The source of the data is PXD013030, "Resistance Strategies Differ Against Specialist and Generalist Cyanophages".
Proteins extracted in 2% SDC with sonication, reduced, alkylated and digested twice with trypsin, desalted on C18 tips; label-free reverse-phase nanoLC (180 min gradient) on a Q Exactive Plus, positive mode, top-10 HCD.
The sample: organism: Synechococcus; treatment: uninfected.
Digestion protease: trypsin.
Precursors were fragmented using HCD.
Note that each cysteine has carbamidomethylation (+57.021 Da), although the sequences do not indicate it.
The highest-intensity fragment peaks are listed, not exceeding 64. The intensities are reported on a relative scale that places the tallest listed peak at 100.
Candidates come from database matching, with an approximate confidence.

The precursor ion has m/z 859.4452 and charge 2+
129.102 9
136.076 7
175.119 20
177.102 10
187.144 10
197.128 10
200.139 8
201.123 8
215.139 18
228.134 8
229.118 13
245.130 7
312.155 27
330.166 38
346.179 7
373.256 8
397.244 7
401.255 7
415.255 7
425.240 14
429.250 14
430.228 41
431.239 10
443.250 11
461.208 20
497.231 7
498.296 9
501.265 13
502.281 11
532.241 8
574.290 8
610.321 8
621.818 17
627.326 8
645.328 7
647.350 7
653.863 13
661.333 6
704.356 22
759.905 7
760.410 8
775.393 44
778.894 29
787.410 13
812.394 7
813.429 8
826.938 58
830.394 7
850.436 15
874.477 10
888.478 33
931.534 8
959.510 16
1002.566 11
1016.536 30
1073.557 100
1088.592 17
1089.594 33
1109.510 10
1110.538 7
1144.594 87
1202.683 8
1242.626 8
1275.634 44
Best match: LDTLMAGGAIASEDVVR
P(correct): 0.99
Mods: none; Share of listed intensity explained: 57%; Neutral mass: 1716.876 Da
Assigned peaks: [(175.119, "y1"), (373.256, "y3"), (704.356, "y6"), (775.393, "y7"), (888.478, "y8"), (959.510, "y9"), (1016.536, "y10"), (1073.557, "y11"), (1144.594, "y12"), (1275.634, "y13"), (229.118, "b2"), (330.166, "b3"), (443.250, "b4"), (574.290, "b5"), (645.328, "b6"), (312.155, "b3-18"), (425.240, "b4-18"), (812.394, "b9-18"), (201.123, "a2"), (415.255, "a4"), (850.436, "prec-18^2"), (187.144, "internal TL-28"), (197.128, "internal TL-18"), (215.139, "internal TL"), (245.130, "internal LM"), (346.179, "internal TLM"), (461.208, "internal DTLM")]